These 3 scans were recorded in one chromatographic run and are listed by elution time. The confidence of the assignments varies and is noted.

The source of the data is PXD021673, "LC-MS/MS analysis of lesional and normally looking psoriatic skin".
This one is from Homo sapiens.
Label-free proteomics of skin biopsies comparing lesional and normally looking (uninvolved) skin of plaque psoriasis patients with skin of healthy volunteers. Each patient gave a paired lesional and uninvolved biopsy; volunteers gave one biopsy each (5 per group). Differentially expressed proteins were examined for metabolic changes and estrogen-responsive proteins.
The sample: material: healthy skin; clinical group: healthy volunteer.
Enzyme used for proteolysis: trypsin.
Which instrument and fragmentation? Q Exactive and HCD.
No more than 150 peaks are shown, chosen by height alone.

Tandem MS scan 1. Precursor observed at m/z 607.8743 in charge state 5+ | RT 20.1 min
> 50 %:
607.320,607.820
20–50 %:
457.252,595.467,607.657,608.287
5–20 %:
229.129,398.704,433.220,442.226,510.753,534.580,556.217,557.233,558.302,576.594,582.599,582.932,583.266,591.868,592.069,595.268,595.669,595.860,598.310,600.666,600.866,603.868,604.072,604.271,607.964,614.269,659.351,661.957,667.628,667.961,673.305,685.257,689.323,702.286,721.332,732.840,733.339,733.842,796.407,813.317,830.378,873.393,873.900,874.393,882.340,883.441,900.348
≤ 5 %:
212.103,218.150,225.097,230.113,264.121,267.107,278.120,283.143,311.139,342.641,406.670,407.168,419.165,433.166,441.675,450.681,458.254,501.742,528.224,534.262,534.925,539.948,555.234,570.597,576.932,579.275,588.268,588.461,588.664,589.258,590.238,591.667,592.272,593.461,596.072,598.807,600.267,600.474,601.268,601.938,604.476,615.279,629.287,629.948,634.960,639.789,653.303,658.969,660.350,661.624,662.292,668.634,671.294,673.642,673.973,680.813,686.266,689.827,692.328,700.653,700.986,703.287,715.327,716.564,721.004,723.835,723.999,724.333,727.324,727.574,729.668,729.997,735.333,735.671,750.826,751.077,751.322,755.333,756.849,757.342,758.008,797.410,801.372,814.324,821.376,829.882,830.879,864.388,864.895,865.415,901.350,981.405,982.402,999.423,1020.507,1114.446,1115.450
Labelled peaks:
y4	457.252
y4++	229.129
y5	558.302
y6	659.351
y7	796.407
y7++	398.704
y8	883.441
y8++	442.226
y9	1020.507
y9++	510.753
y10++	579.275
y12++	689.323
y13++	732.840
y14++	801.372
y14+++	534.580
y15++	829.882
y16++	873.393
y16+++	582.599
b6	702.286
y8-H2O++	433.220
y9-H2O++	501.742
y12-NH3++	680.813
y13-H2O++	723.835
y13-NH3++	724.333
y15-NH3++	821.376
y16-H2O++	864.388
b5-H2O	555.234
b5-NH3	556.217
b5-H2O++	278.120
b6-NH3	685.257
b6-H2O++	342.641
b7-H2O	813.317
b8-H2O	900.348
b8-H2O++	450.681
b9-H2O	999.423
b10-H2O	1114.446
p-H2O^5	603.868
p-NH3^5	604.072
HS internal	225.097
HE internal	267.107
y4 13C	458.254
y16+++ 13C	582.932
y16+++ 13C2	583.266
p-NH3^5 13C	604.271
p-NH3^5 13C2	604.476
y6 13C	660.350
b6-NH3 13C	686.266
y12++ 13C	689.827
b6 13C	703.287
y13++ 13C	733.339
y13++ 13C2	733.842
y7 13C	797.410
b7-H2O 13C	814.324
y15++ 13C	830.378
y15++ 13C2	830.879
y16-H2O++ 13C	864.895
y16++ 13C	873.900
b8-H2O 13C	901.350
b10-H2O 13C	1115.450
Ranking:
  QGSYHEQ[+0.9840]SVDRSGHSGYHHSHTTPQGR isolated at M+2 0.55
  QGSYHEQSVDRSGHSGYHHSHTTPQGR isolated at M+3 0.15
  Q[+0.9840]GSYHEQSVDRSGHSGYHHSHTTPQGR isolated at M+2 0.15
The extra dalton could be deamidation or an isotope peak.

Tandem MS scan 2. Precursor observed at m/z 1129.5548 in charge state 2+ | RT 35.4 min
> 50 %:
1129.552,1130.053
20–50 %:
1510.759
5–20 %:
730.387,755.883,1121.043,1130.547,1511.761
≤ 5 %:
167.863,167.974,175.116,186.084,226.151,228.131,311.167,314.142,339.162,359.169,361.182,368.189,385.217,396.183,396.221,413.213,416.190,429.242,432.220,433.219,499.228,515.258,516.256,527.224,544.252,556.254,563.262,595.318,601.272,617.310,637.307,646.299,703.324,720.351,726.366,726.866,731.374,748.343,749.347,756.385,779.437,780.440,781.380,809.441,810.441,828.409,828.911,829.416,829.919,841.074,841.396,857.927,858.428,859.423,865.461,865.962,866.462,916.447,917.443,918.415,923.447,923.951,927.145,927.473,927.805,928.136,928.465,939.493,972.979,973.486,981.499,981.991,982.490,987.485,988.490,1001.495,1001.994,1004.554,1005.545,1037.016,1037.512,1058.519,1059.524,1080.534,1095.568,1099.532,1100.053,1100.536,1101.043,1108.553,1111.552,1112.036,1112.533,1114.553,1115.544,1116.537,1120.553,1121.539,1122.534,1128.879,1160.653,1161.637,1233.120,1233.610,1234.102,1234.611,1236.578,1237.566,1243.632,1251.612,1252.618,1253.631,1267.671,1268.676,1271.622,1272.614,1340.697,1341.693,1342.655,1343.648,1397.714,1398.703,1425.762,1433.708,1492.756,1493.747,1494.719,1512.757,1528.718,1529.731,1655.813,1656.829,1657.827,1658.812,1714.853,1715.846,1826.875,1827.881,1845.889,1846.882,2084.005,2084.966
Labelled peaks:
y1	175.116
y3	361.182
y4	432.220
y7	730.387
y9	916.447
y10	987.485
y11	1058.519
y12	1115.544
y13	1243.632
y14	1340.697
y15	1397.714
y16	1510.759
y16++	755.883
y17	1657.827
y17++	829.416
y18	1714.853
y18++	857.927
y19	1845.889
y19++	923.447
y20++	972.979
y21++	1001.495
y22++	1037.016
b2	186.084
b4	314.142
b5	413.213
b6	544.252
b7	601.272
b8	748.343
b10	918.415
b14	1271.622
b15	1342.655
b17	1528.718
b20	1826.875
b23	2084.005
y16-H2O	1492.756
y16-NH3	1493.747
b5-NH3	396.183
b6-NH3	527.224
b19-NH3++	841.396
a5	385.217
a6	516.256
a8	720.351
p-H2O++	1120.553
p-NH3++	1121.043
p++	1129.552
P[+15.9949]GPK internal	396.221
b8 13C	749.347
y16++ 13C	756.385
y17++ 13C	829.919
y18++ 13C	858.428
y9 13C	917.443
y19++ 13C	923.951
y20++ 13C	973.486
y10 13C	988.490
y21++ 13C	1001.994
y22++ 13C	1037.512
y11 13C	1059.524
p-NH3++ 13C	1121.539
p++ 13C	1130.053
p++ 13C2	1130.547
b14 13C	1272.614
y14 13C	1341.693
b15 13C	1343.648
y16 13C	1511.761
y16 13C2	1512.757
b17 13C	1529.731
y18 13C	1715.846
b20 13C	1827.881
y19 13C	1846.882
Ranking:
  GQAGVMGFP[+15.9949]GPKGAAGEP[+15.9949]GKAGER 0.75

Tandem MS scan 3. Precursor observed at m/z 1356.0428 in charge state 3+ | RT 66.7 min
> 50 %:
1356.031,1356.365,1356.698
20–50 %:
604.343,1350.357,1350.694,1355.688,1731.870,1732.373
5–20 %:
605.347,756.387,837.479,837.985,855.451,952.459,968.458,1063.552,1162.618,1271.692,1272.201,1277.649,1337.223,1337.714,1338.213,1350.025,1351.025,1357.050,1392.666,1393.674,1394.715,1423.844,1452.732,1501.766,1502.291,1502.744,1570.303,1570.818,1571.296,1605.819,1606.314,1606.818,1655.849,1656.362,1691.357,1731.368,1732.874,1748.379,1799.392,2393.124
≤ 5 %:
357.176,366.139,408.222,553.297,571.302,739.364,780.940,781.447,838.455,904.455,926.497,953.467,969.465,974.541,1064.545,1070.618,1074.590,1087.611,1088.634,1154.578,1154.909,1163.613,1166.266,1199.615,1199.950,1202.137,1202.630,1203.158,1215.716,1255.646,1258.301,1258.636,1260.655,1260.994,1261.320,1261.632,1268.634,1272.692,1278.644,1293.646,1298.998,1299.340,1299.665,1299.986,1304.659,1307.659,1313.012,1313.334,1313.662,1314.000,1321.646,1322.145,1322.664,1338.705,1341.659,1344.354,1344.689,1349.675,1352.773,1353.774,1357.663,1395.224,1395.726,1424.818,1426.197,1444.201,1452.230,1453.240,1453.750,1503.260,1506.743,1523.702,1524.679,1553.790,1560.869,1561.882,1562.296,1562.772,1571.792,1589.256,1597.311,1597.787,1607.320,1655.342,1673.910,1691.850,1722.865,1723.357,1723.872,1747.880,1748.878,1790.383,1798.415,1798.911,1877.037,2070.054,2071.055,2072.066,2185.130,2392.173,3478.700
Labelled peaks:
y3	408.222
y5	604.343
y8	974.541
y9	1087.611
y10	1215.716
y11	1352.773
y13	1560.869
y13++	780.940
y14++	837.479
y23++	1271.692
y24++	1337.223
y25++	1394.715
y26++	1452.230
y27++	1501.766
y28++	1570.303
y29++	1605.819
y30++	1655.342
y32++	1747.880
y33++	1798.415
y35+++	1260.655
y36+++	1298.998
b4	357.176
b6	571.302
b8	756.387
b9	855.451
b10	926.497
b11	1063.552
b12	1162.618
b13	1277.649
b14	1392.666
b15	1523.702
b24	2392.173
b26++	1321.646
b33++	1731.368
y9-NH3	1070.618
y29-NH3++	1597.311
b6-H2O	553.297
b8-NH3	739.364
b33-NH3++	1722.865
p-H2O+++	1349.675
p-NH3+++	1350.025
p+++	1355.688
y5 13C	605.347
y13++ 13C	781.447
y14++ 13C	837.985
b12 13C	1163.613
y35+++ 13C	1260.994
y35+++ 13C2	1261.320
y23++ 13C	1272.201
y23++ 13C2	1272.692
b13 13C	1278.644
y36+++ 13C	1299.340
y36+++ 13C2	1299.665
b26++ 13C	1322.145
y24++ 13C	1337.714
y24++ 13C2	1338.213
y24++ 13C3	1338.705
p-NH3+++ 13C	1350.357
p-NH3+++ 13C2	1350.694
p-NH3+++ 13C3	1351.025
y11 13C	1353.774
p+++ 13C	1356.031
p+++ 13C2	1356.365
p+++ 13C3	1356.698
b14 13C	1393.674
y25++ 13C	1395.224
y25++ 13C2	1395.726
y26++ 13C	1452.732
y26++ 13C2	1453.240
y26++ 13C3	1453.750
y13 13C	1561.882
y28++ 13C	1570.818
y29++ 13C	1606.314
y29++ 13C2	1606.818
y29++ 13C3	1607.320
y30++ 13C	1655.849
y30++ 13C2	1656.362
b33-NH3++ 13C	1723.357
b33-NH3++ 13C2	1723.872
b33++ 13C	1731.870
b33++ 13C2	1732.373
b33++ 13C3	1732.874
y32++ 13C	1748.379
y32++ 13C2	1748.878
y33++ 13C	1798.911
Ranking:
  VADALTNAVAHVDDMPNALSALSDLHAHKLRVDPVNFK isolated at M+1 0.99
Chemical formula: C178H286N52O55S
Monoisotopic mass: 4064.0902 Da
Share of listed intensity explained: 80%
Cleavages seen: 22 of 37